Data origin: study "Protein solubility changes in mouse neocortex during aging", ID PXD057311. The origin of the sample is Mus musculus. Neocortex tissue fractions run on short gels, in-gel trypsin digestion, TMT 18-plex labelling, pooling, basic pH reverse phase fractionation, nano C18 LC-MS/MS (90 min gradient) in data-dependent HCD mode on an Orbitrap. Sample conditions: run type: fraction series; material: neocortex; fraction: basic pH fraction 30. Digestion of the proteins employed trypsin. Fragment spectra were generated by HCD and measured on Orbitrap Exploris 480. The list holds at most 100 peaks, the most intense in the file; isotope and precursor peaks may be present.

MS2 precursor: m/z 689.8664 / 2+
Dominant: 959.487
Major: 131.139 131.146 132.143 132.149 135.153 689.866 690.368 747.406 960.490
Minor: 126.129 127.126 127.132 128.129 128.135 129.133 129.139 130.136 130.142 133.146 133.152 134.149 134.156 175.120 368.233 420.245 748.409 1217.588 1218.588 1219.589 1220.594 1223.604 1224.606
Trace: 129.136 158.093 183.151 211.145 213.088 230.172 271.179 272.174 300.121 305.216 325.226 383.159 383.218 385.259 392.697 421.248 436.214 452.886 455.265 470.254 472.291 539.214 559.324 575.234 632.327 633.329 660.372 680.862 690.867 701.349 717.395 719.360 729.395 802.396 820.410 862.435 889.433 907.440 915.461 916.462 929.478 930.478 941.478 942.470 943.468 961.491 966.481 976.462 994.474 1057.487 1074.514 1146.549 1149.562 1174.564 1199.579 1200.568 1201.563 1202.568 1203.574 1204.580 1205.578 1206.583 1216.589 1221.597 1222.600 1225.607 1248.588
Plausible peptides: {"[TMTpro]-DPDSTSSPIR": "confident, 99%"}
Theoretical neutral mass: 1377.7061 Da
Precursor error: +8.8 ppm
Share of listed intensity explained: 81%
Cleavages seen: 8 of 9
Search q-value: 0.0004
Protein's organism: Mus musculus
Observed mass: 1377.718 Da
Order not shown by the fragments: P8-I9
Fragment assignments: 126.129 = reporter ion; 127.126 = reporter ion; 127.132 = reporter ion; 128.129 = reporter ion; 128.135 = reporter ion; 129.133 = reporter ion; 129.136 = reporter ion; 129.139 = reporter ion; 130.136 = reporter ion; 130.142 = reporter ion; 131.139 = reporter ion; 131.146 = reporter ion; 132.143 = reporter ion; 132.149 = reporter ion; 133.146 = reporter ion; 133.152 = reporter ion; 134.149 = reporter ion; 134.156 = reporter ion; 135.153 = reporter ion; 158.093 = y1-NH3; 175.120 = y1; 183.151 = int. PI-CO; 211.145 = int. PI; 213.088 = int. PD; 271.179 = y2-NH3; 300.121 = int. PDS; 305.216 = intact tag; 368.233 = y3-NH3; 385.259 = y3; 420.245 = b1; 421.248 = b1 isotope; 455.265 = y4-NH3; 472.291 = y4; 559.324 = y5; 575.234 = int. PDSTSS; 632.327 = b3; 633.329 = b3 isotope; 660.372 = y6; 680.862 = parent-H2O^2; 689.866 = parent^2; 690.368 = parent^2 isotope; 690.867 = parent^2 2nd isotope; 701.349 = b4-H2O; 719.360 = b4; 729.395 = y7-H2O; 747.406 = y7; 748.409 = y7 isotope; 802.396 = b5-H2O; 820.410 = b5; 862.435 = y8; 889.433 = b6-H2O; 907.440 = b6; 941.478 = y9-H2O; 959.487 = y9; 960.490 = y9 isotope; 961.491 = y9 2nd isotope; 966.481 = a7; 976.462 = b7-H2O; 994.474 = b7